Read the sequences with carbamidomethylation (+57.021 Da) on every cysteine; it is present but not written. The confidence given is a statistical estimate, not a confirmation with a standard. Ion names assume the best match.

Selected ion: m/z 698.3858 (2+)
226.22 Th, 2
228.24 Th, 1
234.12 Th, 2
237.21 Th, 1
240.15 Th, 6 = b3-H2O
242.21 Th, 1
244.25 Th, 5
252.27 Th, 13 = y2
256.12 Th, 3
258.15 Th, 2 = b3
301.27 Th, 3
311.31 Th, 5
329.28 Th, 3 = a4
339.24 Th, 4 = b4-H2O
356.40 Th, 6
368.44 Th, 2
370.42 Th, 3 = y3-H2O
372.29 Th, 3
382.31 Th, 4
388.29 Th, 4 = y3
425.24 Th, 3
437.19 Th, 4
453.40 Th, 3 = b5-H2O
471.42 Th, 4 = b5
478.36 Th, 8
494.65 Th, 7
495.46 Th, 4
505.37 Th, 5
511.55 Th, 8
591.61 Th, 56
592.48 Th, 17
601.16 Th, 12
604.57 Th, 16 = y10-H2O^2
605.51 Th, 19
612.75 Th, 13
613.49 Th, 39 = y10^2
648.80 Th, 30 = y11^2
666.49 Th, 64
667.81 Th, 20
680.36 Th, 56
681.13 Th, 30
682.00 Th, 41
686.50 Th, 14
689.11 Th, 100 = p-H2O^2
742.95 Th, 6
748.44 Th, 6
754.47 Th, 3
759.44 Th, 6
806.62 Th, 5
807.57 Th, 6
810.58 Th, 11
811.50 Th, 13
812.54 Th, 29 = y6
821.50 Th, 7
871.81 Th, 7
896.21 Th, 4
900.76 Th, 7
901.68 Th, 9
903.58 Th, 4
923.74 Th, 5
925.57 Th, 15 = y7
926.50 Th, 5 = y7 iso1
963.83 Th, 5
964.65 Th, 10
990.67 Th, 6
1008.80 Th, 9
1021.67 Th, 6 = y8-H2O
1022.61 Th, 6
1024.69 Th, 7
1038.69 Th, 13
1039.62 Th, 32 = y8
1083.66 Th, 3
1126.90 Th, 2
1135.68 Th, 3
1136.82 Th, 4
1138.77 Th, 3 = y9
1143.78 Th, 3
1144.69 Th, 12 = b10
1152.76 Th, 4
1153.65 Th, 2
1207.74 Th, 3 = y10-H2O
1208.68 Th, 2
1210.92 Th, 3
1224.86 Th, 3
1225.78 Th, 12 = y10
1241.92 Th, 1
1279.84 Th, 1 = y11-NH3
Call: VASVNIM[Oxidation]NYK[Label:13C(6)15N(2)]PK[Label:13C(6)15N(2)] (almost certain, 99%)
Chemical formula: C49[13C]12H102N12[15N]4O18S | Calculated mass: 1394.7563 Da | Intensity explained: 36% | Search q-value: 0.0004 | From protein: Large ribosomal subunit protein uL23 (rplW, A6QJ90) | Taxon: Staphylococcus aureus | Neutral mass: 1394.757 Da

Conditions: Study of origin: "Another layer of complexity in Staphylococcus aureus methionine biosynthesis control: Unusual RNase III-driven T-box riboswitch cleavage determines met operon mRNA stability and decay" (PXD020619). Sample organism: Staphylococcus aureus subsp. aureus str. Newman. Experimental condition: strain: Newman; material: cells; medium: chemically defined medium without methionine; treatment: methionine addition after methionine deprivation; dose: 10 mM methionine. The enzyme used for digestion was trypsin. Fragment m/z values are accurate only to about 0.5.